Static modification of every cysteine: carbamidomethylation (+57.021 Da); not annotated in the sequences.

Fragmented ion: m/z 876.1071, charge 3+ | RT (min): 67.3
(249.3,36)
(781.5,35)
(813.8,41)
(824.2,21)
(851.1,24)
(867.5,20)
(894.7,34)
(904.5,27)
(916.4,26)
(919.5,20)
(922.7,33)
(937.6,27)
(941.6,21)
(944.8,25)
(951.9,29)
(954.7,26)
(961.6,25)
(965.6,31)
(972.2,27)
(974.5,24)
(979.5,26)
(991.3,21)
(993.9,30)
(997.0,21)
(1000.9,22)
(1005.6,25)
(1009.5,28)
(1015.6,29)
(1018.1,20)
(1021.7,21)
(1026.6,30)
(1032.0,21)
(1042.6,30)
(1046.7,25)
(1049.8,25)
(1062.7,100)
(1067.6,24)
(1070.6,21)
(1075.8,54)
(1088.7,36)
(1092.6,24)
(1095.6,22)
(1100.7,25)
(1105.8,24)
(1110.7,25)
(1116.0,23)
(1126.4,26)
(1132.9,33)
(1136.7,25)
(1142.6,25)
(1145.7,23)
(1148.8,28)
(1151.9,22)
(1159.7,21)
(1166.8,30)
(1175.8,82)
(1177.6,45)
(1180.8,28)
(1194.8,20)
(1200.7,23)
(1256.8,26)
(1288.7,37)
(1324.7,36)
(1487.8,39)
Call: IYSINEGYAKYFDPALTEYLQK [confident]
Calculated mass: 2625.3003 Da; Intensity explained: 29%; Source protein: Fructose-1,6-bisphosphatase isozyme 2 (LOC110085542, A0A6J0UN65); Measured neutral mass: 2625.299 Da; Residues the ladder does not order: I1-Y2, S3-I4, N5-K10, T17-K22
Assigned peaks: a2 249.3, y6 781.5, y7 894.7, y8 965.6, y9 1062.7, y18 2+ 1075.8, y10-H2O 1159.7, y20-H2O 2+ 1166.8, y20 2+ 1175.8, y10 1177.6, y11 1324.7, y12 1487.8

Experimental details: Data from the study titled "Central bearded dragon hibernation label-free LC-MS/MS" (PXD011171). The sample originates from Pogona vitticeps. Enzymatic digestion was performed using trypsin. Tandem mass spectra were obtained on Orbitrap Fusion Lumos. Fragment m/z values are accurate only to about 0.5.